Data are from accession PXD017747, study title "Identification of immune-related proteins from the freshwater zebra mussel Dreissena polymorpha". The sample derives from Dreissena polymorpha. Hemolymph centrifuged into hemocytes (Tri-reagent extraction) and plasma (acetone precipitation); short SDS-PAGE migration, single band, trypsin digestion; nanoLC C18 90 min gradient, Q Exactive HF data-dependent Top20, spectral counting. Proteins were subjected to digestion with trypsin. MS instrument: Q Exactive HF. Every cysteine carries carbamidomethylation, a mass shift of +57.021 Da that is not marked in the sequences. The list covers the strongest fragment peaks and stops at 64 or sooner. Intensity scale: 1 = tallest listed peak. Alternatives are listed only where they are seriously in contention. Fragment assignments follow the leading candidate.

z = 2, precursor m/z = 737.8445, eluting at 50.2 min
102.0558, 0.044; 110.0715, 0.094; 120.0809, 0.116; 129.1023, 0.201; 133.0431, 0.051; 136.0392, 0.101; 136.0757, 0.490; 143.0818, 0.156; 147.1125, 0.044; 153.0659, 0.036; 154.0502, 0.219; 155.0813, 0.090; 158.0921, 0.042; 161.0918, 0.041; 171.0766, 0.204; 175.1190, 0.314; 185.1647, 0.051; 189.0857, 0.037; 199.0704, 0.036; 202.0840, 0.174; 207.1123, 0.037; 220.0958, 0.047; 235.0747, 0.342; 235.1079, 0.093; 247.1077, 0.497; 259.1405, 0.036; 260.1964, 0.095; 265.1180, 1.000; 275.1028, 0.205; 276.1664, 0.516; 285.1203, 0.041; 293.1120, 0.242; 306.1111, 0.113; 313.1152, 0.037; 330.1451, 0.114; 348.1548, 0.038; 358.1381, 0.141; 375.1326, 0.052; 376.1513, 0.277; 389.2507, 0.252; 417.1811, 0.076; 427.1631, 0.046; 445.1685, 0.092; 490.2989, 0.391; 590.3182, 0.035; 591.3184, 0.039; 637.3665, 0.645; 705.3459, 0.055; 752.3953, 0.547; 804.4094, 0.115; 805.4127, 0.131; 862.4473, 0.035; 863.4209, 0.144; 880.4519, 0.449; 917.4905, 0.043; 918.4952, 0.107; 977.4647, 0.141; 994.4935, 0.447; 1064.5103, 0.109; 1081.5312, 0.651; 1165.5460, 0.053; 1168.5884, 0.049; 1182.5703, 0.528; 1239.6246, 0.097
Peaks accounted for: a1 102.0558, imm. F 120.0809, imm. Y 136.0757, y1-NH3 158.0921, int(TS-CO) 161.0918, int(TS-H2O) 171.0766, y1 175.1190, int(TS) 189.0857, int(SN) 202.0840, y2-NH3 259.1405, a2 265.1180, b2-H2O 275.1028, y2 276.1664, b2 293.1120, int(NQD) 358.1381, b3-H2O 376.1513, y3 389.2507, int(SNQD) 445.1685, y4 490.2989, y5 637.3665, y6 752.3953, y7-H2O 862.4473, y7-NH3 863.4209, y7 880.4519, y8-NH3 977.4647, y8 994.4935, y9-NH3 1064.5103, y9 1081.5312, y10-NH3 1165.5460, y10 1182.5703
Candidates, best first:
1. EYTSNQDFTLTR (confidence 99%)
Modifications: none
Molecular formula: C63H95N17O24
Monoisotopic mass: 1473.6736 Da
Error: +0.6 ppm
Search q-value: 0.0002
Source protein: Uncharacterized protein (DPMN_031324, A0A9D4RH80)
Residues: 2456-2467
Neutral mass: 1473.674 Da
Residues whose order the peaks leave open: E1-Y2
Probable co-eluting peptide: SM[Oxidation]ASYIVDNSELK (2+), giving y1 147.1125, b2 235.0747, y2 260.1964, b3 306.1111, y5 590.3182, y6 705.3459, y7 804.4094, y8 917.4905